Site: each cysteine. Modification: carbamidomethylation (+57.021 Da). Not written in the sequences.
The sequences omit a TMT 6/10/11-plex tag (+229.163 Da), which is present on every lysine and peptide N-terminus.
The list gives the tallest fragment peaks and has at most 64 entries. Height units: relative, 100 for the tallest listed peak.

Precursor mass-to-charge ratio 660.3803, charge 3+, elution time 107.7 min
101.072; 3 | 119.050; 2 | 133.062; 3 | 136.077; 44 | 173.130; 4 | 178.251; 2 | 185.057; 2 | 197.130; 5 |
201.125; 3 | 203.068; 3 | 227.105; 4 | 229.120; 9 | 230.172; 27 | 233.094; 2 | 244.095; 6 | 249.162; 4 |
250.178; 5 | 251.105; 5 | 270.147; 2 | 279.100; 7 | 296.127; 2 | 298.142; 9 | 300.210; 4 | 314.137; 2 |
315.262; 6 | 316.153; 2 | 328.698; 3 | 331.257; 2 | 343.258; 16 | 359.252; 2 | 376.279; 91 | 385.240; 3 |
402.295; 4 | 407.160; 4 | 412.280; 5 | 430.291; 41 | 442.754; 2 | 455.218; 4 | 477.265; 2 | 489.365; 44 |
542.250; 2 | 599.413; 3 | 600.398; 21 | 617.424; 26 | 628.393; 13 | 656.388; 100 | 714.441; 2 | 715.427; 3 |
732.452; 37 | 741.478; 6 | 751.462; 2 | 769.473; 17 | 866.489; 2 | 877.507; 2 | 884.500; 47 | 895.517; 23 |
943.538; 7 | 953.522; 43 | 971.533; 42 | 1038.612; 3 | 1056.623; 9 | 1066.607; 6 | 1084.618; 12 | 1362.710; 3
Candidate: LSPEIDSLYDQIK - confident, 99%
Modifications: only the fixed ones; Formula: C84[13C]8H149N17[15N]2O28; Precursor mass error: +8.2 ppm; Bond coverage: 11 of 12; Protein: Prokaryotic membrane lipoprotein lipid attachment site profile (Dhaf_2969, B8FYR9); Species: Desulfitobacterium hafniense; Measured neutral mass: 1978.119 Da; Stretches of unproven order: P3-E4
Explained peaks:
101.072; 3 "imm. Q" | 119.050; 2 "?" | 133.062; 3 "?" | 136.077; 44 "imm. Y" | 173.130; 4 "internal SL-CO" | 178.251; 2 "?" | 185.057; 2 "internal DS-H2O" | 197.130; 5 "?" |
201.125; 3 "internal SL" | 203.068; 3 "internal DS" | 227.105; 4 "internal PE" | 229.120; 9 "internal ID" | 230.172; 27 "intact tag" | 233.094; 2 "?" | 244.095; 6 "internal DQ" | 249.162; 4 "?" |
250.178; 5 "?" | 251.105; 5 "internal YD-CO" | 270.147; 2 "?" | 279.100; 7 "internal YD" | 296.127; 2 "internal SPE-H2O" | 298.142; 9 "internal IDS-H2O" | 300.210; 4 "?" | 314.137; 2 "internal SPE" |
315.262; 6 "a1" | 316.153; 2 "internal IDS" | 328.698; 3 "?" | 331.257; 2 "?" | 343.258; 16 "b1" | 359.252; 2 "y1-NH3" | 376.279; 91 "y1" | 385.240; 3 "?" |
402.295; 4 "a2" | 407.160; 4 "internal YDQ" | 412.280; 5 "b2-H2O" | 430.291; 41 "b2" | 442.754; 2 "?" | 455.218; 4 "internal PEID" | 477.265; 2 "?" | 489.365; 44 "y2" |
542.250; 2 "internal PEIDS" | 599.413; 3 "y3-H2O" | 600.398; 21 "y3-NH3" | 617.424; 26 "y3" | 628.393; 13 "a4" | 656.388; 100 "b4" | 714.441; 2 "y4-H2O" | 715.427; 3 "y4-NH3" |
732.452; 37 "y4" | 741.478; 6 "a5" | 751.462; 2 "b5-H2O" | 769.473; 17 "b5" | 866.489; 2 "b6-H2O" | 877.507; 2 "y5-H2O" | 884.500; 47 "b6" | 895.517; 23 "y5" |
943.538; 7 "a7" | 953.522; 43 "b7-H2O" | 971.533; 42 "b7" | 1038.612; 3 "?" | 1056.623; 9 "a8" | 1066.607; 6 "b8-H2O" | 1084.618; 12 "b8" | 1362.710; 3 "b10"

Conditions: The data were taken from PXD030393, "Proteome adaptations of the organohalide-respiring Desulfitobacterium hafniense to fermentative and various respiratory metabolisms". Sample source (organism): Desulfitobacterium hafniense DCB-2. Recorded for this sample: strain: DCB-2; material: cells; extract: OFF-Gel peptide fraction; fraction: 01. Enzyme: trypsin. Instrument = Orbitrap Fusion Lumos; fragmentation = HCD.